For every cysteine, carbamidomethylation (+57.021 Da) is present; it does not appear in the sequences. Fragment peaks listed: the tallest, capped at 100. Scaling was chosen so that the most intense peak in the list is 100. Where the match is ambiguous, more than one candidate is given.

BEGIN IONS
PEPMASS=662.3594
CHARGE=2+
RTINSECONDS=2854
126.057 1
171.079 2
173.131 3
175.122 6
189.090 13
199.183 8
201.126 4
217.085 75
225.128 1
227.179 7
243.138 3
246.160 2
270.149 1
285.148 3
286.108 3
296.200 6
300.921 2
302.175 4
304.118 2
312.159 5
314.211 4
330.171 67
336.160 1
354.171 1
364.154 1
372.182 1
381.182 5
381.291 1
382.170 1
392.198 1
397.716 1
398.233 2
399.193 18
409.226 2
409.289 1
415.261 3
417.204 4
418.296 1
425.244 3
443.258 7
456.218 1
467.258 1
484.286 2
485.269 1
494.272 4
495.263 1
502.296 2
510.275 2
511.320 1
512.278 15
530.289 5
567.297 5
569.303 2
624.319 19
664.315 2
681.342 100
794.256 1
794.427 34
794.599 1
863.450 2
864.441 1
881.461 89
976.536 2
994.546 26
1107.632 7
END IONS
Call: SELLSIGGGTYAR
ID confidence: 0.99
Mods: none
Chemical formula: C57H94N16O20
Calculated monoisotopic mass: 1322.6830 Da
Share of listed intensity explained: 89%
Bond coverage: 11 of 12
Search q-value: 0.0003
Stretches of unproven order: S1-E2
Peak labels: 175.122 [y1], 246.160 [y2], 409.226 [y3], 510.275 [y4], 567.297 [y5], 624.319 [y6], 681.342 [y7], 794.427 [y8], 397.716 [y8(2+)], 881.461 [y9], 994.546 [y10], 1107.632 [y11], 217.085 [b2], 330.171 [b3], 443.258 [b4], 530.289 [b5], 392.198 [y3-NH3], 664.315 [y7-NH3], 863.450 [y9-H2O], 864.441 [y9-NH3], 976.536 [y10-H2O], 312.159 [b3-H2O], 425.244 [b4-H2O], 512.278 [b5-H2O], 189.090 [a2], 302.175 [a3], 415.261 [a4], 502.296 [a5], 173.131 [LS-CO internal], 199.183 [LL-CO internal], 201.126 [LS internal], 225.128 [EL-H2O internal], 227.179 [LL internal], 243.138 [EL internal], 296.200 [LLS-H2O internal], 314.211 [LLS internal], 336.160 [TYA internal]

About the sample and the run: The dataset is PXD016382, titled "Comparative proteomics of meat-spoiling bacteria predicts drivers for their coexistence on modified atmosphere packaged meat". Experimental condition: material: bacterial cells; medium: meat simulation medium; time: exponential growth phase. Protease: trypsin. Fragmentation was carried out by HCD, with Q Exactive HF-X as the instrument.